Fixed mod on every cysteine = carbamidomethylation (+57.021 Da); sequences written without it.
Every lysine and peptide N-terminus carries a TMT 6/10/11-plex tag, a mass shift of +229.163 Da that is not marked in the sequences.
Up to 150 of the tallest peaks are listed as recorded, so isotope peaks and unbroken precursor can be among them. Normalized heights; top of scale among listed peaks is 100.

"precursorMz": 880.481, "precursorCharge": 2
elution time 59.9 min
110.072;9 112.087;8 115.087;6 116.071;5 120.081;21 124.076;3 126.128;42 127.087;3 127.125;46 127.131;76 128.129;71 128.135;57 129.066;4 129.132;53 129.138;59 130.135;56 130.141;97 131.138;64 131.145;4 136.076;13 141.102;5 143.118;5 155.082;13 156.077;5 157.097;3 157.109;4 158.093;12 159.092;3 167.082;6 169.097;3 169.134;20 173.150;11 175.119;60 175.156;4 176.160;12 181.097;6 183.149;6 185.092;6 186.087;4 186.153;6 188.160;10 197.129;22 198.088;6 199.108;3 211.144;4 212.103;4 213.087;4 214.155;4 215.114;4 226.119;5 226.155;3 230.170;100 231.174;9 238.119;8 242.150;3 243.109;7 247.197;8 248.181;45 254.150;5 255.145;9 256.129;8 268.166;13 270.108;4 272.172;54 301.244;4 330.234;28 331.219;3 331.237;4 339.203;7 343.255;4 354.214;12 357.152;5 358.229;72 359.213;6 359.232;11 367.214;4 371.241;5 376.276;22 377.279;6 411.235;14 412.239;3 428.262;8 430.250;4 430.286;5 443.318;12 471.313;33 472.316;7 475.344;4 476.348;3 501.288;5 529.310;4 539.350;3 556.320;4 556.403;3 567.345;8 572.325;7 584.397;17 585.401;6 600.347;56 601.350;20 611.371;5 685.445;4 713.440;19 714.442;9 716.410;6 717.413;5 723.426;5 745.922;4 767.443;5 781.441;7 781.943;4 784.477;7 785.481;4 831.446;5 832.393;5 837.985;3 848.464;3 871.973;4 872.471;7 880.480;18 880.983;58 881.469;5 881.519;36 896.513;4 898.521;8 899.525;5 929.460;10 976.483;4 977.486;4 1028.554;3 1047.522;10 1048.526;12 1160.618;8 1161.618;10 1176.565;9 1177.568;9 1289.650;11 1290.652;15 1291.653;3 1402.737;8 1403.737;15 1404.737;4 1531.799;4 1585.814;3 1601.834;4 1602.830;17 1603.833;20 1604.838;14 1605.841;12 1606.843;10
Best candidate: QILEANFDATGPVR
Confidence: almost certain
Modifications: only the fixed ones; Chemical formula: C75[13C]4H127N20[15N]O24; Calculated monoisotopic mass: 1758.9467 Da; Share of listed intensity explained: 64%; Order not fixed by the main ion series: F7-D8, P12-V13
Identified fragments: 112.087 [imm(R-NH3)] | 120.081 [imm(F)] | 126.128 [reporter ion] | 127.125 [reporter ion] | 127.131 [reporter ion] | 128.129 [reporter ion] | 128.135 [reporter ion] | 129.132 [reporter ion] | 129.138 [reporter ion] | 130.135 [reporter ion] | 130.141 [reporter ion] | 131.138 [reporter ion] | 131.145 [reporter ion] | 157.109 [y(1)-H2O] | 158.093 [y(1)-NH3] | 175.119 [y(1)] | 230.170 [cleaved tag] | 231.174 [cleaved tag M+1] | 238.119 [internal TGP-H2O] | 254.150 [internal GPV] | 256.129 [internal TGP] | 330.234 [a(1)] | 331.237 [a(1) M+1] | 354.214 [y(3)-NH3] | 358.229 [b(1)] | 359.232 [b(1) M+1] | 371.241 [y(3)] | 411.235 [y(4)-NH3] | 412.239 [y(4)-NH3 M+1] | 428.262 [y(4)] | 443.318 [a(2)] | 471.313 [b(2)] | 472.316 [b(2) M+1] | 529.310 [y(5)] | 556.403 [a(3)] | 584.397 [b(3)] | 585.401 [b(3) M+1] | 600.347 [y(6)] | 601.350 [y(6) M+1] | 685.445 [a(4)] | 713.440 [b(4)] | 714.442 [b(4) M+1] | 784.477 [b(5)] | 785.481 [b(5) M+1] | 871.973 [precursor-NH3++] | 872.471 [precursor-NH3++ M+1] | 880.480 [precursor++] | 898.521 [b(6)] | 899.525 [b(6) M+1] | 976.483 [y(9)] | 977.486 [y(9) M+1] | 1028.554 [b(7)-NH3] | 1047.522 [y(10)] | 1048.526 [y(10) M+1] | 1160.618 [b(8)] | 1161.618 [b(8) M+1] | 1176.565 [y(11)] | 1177.568 [y(11) M+1] | 1289.650 [y(12)] | 1290.652 [y(12) M+1] | 1291.653 [y(12) M+2] | 1402.737 [y(13)]

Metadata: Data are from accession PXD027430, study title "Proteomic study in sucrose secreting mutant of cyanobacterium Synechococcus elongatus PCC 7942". The sample is from Synechococcus elongatus PCC 7942 = FACHB-805. Recorded for this sample: strain: PCC 7942. enzyme=trypsin. Acquisition was done on Q Exactive HF.